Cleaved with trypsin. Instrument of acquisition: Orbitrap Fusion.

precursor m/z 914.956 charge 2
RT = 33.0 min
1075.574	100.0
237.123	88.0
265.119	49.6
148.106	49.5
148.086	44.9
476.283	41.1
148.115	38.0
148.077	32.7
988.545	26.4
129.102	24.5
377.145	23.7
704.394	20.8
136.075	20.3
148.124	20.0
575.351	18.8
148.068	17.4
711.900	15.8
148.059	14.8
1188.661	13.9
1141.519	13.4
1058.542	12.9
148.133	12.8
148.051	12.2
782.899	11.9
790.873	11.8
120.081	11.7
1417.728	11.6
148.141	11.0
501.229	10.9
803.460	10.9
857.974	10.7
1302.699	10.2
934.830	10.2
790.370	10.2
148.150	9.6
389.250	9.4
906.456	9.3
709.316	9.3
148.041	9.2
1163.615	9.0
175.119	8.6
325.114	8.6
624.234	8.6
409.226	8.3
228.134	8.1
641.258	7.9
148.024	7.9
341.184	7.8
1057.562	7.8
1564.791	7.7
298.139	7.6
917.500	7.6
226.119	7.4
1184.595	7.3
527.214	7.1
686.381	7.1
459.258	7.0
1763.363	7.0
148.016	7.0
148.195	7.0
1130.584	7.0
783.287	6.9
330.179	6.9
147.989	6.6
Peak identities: -
Candidate sequences: unknown
Neutral mass: 1827.897 Da